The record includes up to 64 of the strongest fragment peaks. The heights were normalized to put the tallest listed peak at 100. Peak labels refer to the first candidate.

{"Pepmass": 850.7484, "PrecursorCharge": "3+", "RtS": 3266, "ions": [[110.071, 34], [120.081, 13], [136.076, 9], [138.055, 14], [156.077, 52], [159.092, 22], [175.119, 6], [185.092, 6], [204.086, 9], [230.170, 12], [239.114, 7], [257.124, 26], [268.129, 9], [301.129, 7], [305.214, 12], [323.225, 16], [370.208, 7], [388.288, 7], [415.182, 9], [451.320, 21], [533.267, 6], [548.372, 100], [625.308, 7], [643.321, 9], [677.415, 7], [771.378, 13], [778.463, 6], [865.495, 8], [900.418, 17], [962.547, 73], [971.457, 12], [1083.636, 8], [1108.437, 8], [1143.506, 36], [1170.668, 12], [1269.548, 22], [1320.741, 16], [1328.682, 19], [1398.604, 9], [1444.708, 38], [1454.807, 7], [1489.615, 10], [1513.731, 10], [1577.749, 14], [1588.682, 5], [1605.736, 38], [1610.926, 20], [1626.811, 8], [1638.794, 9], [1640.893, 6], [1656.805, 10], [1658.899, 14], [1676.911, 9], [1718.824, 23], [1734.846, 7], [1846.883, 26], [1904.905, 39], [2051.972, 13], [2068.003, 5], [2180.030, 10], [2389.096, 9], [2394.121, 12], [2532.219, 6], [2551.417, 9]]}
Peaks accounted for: 451.32 -> y1, 548.37 -> y2, 677.42 -> y3, 778.46 -> y4, 865.50 -> y5, 962.55 -> y6, 301.13 -> b2, 643.32 -> b5, 771.38 -> b6, 900.42 -> b7, 971.46 -> b8, 1143.51 -> b10, 1489.62 -> b12, 1588.68 -> b13, 625.31 -> b5-H2O, 415.18 -> int PSTE, 110.07 -> immonium H, 136.08 -> immonium Y, 159.09 -> immonium W, 305.21 -> intact tag
Candidate: HYQTIQEAGDWC[+57.0215]VPSTEPK[+304.2071]
Assignment confidence: 0.99
Modifications: carbamidomethylation on C12 and a TMTpro tag on K19 | Molecular formula: C106[13C]7H169N27[15N]2O36S | Calculated monoisotopic mass: 2549.2181 Da | Error: +2.1 ppm | Matched intensity: 40% | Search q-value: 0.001 | Protein's organism: Rattus norvegicus | Order not fixed by the main ion series: H1-Y2, Q3-I5, G9-D10, W11-C12

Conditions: This sample is of Rattus norvegicus origin. Experimental condition: material: hippocampus; time: young adult (8 weeks old at start); tmt mix: ethanol gavage and water gavage rats; fraction: 22. Proteins were cut into peptides with trypsin. The measurements were made on Q Exactive HF.